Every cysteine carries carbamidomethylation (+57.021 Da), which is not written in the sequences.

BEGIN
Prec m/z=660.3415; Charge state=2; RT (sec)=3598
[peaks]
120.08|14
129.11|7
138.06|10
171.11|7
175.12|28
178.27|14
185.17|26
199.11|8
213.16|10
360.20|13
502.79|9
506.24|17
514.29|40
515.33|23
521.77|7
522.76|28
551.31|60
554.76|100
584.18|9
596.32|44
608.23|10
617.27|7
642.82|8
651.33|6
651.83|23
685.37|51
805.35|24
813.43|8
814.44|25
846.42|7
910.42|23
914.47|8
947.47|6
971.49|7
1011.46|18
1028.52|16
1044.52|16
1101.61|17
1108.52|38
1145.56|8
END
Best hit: YEGRPSDILNR
Chance of being right: 90%
Mods: none; Calculated monoisotopic mass: 1318.6630 Da; Explained intensity: 23%; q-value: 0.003; Order taken from the database: Y1-E2, G3-R4, P5-D7, I8-N10
Annotation:
- 175.12: y1+
- 506.24: b4+
- 514.29: y9++
- 515.33: y4+
- 651.83: prec-NH3++
- 805.35: b7+
- 814.44: y7+
- 1145.56: b10+

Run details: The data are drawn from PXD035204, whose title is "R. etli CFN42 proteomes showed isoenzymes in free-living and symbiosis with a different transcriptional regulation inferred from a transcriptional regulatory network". Derived from Rhizobium etli CFN 42. Conditions of this sample: strain: CFN42; material: bacteroids from root nodules; setting: symbiosis with Phaseolus vulgaris; time: 18 days post-inoculation. The proteins were cleaved with trypsin. These are HCD spectra acquired on LTQ.